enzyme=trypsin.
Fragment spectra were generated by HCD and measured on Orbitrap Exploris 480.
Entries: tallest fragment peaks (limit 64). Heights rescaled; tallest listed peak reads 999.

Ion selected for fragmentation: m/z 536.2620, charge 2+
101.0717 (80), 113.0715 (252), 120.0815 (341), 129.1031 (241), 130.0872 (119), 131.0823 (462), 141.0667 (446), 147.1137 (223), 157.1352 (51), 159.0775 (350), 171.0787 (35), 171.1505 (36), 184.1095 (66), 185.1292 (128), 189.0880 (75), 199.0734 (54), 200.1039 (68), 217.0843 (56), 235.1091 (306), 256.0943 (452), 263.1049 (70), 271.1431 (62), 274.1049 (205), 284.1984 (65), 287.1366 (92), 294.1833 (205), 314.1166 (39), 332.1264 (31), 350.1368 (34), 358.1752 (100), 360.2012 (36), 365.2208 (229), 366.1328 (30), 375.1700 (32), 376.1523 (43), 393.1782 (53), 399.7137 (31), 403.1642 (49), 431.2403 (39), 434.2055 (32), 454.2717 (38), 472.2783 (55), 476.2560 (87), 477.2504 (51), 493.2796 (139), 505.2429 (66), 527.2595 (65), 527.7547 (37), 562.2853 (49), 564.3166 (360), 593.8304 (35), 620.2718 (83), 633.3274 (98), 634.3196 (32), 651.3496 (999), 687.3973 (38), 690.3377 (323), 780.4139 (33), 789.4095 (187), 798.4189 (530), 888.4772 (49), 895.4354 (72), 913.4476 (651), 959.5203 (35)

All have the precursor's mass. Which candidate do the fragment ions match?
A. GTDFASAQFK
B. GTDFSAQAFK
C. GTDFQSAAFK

The answer is B.

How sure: firm
Explained peaks:
mz,ion
101.0717,imm(Q)
120.0815,imm(F)
129.1031,y1-H2O
130.0872,y1-NH3
131.0823,a2
141.0667,b2-H2O
147.1137,y1
159.0775,b2
189.0880,TD-CO internal
199.0734,TD-H2O internal
200.1039,AQ internal
217.0843,TD internal
235.1091,FS internal
256.0943,b3-H2O
263.1049,DF internal
271.1431,AQA internal
274.1049,b3
287.1366,SAQ internal
294.1833,y2
332.1264,DFS-H2O internal
350.1368,DFS internal
358.1752,SAQA internal
365.2208,y3
399.7137,y7 2+
403.1642,b4-H2O
434.2055,FSAQ internal
476.2560,y4-NH3
493.2796,y4
527.2595,parent-H2O 2+
564.3166,y5
634.3196,y6-NH3
651.3496,y6
780.4139,y7-H2O
798.4189,y7
895.4354,y8-H2O
913.4476,y8